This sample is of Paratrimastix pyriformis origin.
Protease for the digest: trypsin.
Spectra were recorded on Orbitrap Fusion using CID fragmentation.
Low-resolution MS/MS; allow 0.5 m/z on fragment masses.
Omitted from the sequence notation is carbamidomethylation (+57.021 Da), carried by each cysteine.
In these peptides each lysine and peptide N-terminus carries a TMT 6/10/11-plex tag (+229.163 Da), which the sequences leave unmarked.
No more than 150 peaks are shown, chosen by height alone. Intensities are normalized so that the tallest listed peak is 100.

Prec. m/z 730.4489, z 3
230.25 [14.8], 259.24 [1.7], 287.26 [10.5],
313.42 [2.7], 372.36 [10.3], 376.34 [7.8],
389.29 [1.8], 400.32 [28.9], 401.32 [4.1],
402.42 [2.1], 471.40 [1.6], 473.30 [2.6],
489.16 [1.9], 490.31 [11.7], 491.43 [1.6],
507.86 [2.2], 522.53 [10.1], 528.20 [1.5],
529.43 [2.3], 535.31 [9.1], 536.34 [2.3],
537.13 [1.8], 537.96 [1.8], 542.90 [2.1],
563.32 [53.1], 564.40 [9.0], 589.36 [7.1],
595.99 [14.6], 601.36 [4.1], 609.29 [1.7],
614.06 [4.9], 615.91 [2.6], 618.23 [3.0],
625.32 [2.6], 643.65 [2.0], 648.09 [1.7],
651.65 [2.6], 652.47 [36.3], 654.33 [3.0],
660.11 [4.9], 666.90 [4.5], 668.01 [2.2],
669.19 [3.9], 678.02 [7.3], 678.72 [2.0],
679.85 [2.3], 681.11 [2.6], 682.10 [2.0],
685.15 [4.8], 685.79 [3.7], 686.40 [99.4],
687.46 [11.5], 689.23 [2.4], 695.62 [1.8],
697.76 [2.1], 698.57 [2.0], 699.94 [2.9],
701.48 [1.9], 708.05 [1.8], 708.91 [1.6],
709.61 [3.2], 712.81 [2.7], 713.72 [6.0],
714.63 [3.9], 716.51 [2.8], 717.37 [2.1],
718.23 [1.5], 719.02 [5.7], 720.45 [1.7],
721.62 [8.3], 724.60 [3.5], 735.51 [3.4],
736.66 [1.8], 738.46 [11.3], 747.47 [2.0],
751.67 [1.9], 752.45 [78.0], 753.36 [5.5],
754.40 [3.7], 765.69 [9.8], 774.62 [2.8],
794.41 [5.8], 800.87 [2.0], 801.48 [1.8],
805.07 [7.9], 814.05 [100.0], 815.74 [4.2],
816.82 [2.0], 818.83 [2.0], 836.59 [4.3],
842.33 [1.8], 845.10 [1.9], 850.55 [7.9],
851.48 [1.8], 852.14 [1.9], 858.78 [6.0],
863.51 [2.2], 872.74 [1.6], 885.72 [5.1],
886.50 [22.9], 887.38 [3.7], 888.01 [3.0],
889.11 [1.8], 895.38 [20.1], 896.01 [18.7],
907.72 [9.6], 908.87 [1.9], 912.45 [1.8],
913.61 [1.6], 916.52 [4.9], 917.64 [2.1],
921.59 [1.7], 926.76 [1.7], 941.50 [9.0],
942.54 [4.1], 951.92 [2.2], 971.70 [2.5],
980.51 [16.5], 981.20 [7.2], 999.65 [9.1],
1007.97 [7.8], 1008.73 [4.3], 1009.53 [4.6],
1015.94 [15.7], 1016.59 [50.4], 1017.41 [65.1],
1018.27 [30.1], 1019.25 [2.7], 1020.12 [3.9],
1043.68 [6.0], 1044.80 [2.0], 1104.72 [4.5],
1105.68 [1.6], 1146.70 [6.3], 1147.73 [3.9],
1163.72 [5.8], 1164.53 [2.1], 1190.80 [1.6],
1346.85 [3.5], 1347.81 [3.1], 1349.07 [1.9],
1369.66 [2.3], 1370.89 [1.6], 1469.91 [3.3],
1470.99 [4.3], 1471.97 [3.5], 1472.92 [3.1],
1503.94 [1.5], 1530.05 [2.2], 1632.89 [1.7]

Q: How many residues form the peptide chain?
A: A total of 13 residues.

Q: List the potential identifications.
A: GIYPPELFKPVNK
Reliability: 99%

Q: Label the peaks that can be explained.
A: b1+ 287.26, a2+ 372.36, y1+ 376.34, b2+ 400.32, b2+ isotope 401.32, y2-NH3+ 473.30, y2+ 490.31, y2+ isotope 491.43, y5++ 522.53, a3+ 535.31, b3+ 563.32, b3+ isotope 564.40, y3+ 589.36, y6++ 595.99, y7++ 652.47, y4+ 686.40, y4+ isotope 687.46, b9++ 752.45, y9++ 765.69, y10++ 814.05, b11++ 850.55, b6+ 886.50, b6+ isotope 887.38, y11++ 895.38, b12++ 907.72, b7+ 999.65, y5+ 1043.68, y5+ isotope 1044.80, b8+ 1146.70, b8+ isotope 1147.73, y6+ 1190.80, b9+ 1503.94, y9+ 1530.05

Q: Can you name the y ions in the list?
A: y1, y2, y3, y4, y5, y6, y7, y9, y10 and y11.

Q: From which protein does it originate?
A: Mitotic spindle checkpoint protein MAD2 (PAPYR_2663, A0ABQ8UNT7), residues 36 to 48.

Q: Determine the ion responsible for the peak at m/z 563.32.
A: Ion: b3+. m/z: 563.32. Corresponds to the first 3 residues (GIY), charge 1+.

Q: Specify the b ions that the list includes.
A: b1, b2, b3, b6, b7, b8, b9, b11 and b12.